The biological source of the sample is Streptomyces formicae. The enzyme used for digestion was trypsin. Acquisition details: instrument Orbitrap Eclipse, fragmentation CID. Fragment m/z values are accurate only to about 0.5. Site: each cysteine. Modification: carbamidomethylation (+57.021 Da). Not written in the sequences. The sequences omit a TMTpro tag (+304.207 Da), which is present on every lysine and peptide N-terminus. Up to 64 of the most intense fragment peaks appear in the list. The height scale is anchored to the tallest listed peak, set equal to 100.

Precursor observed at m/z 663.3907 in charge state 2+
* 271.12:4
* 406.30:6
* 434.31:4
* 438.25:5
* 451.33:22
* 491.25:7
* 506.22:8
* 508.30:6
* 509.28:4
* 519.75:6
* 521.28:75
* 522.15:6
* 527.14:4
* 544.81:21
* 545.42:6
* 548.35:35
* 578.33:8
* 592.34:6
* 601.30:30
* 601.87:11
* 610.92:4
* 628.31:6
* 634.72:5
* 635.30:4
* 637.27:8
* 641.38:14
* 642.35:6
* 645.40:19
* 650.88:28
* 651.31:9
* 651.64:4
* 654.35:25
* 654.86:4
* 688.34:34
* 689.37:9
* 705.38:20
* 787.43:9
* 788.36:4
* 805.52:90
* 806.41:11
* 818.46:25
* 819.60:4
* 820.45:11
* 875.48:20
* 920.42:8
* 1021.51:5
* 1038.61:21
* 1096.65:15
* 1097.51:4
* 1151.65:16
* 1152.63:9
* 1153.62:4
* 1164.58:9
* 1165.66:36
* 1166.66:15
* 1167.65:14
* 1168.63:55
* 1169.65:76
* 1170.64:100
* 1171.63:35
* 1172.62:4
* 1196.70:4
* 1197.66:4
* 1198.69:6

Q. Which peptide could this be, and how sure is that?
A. TDALIGYLR
Match confidence: firm, 99%

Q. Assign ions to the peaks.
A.
271.12: y2-NH3+
406.30: b1+
434.31: y3-NH3+
451.33: y3+
491.25: y4-NH3+
508.30: y4+
521.28: b2+
522.15: b2+ iso1
592.34: b3+
654.35: precursor-H2O++
705.38: b4+
787.43: y7-H2O+
805.52: y7+
806.41: y7+ iso1
818.46: b5+
819.60: b5+ iso1
875.48: b6+
920.42: y8+
1021.51: b7-NH3+
1038.61: b7+
1151.65: b8+
1152.63: b8+ iso1

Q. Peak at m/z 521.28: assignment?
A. The annotation at m/z 521.28 is b2+, which stands for the first 2 residues (TD), charge 1+.